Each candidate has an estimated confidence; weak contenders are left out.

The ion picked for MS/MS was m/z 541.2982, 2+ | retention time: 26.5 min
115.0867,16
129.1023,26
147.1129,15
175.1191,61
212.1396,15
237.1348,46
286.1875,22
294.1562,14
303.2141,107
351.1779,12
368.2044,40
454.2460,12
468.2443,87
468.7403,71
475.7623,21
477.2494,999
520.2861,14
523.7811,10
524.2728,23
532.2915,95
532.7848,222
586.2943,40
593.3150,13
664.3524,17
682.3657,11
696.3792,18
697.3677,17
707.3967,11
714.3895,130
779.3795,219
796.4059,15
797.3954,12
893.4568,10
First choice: GGPRPQADRK
Posterior probability: 99%
Modifications: none
Calculated monoisotopic mass: 1080.5788 Da
Precursor error: +2.8 ppm
Share of listed intensity explained: 43%
Bonds covered: 5 of 9
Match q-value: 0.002
Source protein: Mitochondrial antiviral-signaling protein (MAVS, Q7Z434)
Residues: 491-500
Protein's organism: Homo sapiens
Order not fixed by the main ion series: G1-R4, P5-Q6
Assignments:
m/z 129.1023: y1-H2O+
m/z 147.1129: y1+
m/z 286.1875: y2-NH3+
m/z 303.2141: y2+
m/z 351.1779: b4-NH3+
m/z 368.2044: b4+
m/z 468.2443: b9++
m/z 475.7623: y8-NH3++
m/z 532.2915: parent-H2O++
m/z 532.7848: parent-NH3++
m/z 593.3150: b6+
m/z 664.3524: b7+
m/z 696.3792: y6-H2O+
m/z 697.3677: y6-NH3+
m/z 714.3895: y6+
m/z 779.3795: b8+

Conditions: Sample organism: Homo sapiens. The sample: strain: HEK293; material: immunoprecipitated MAVS protein gel band; genotype: MAVS overexpression (plasmid transfection); time: 24 h after transfection; extract: MAVS immunoprecipitation, in-gel trypsin digest. For digestion, trypsin was used. The instrument was Orbitrap Exploris 480, and the fragmentation method was HCD.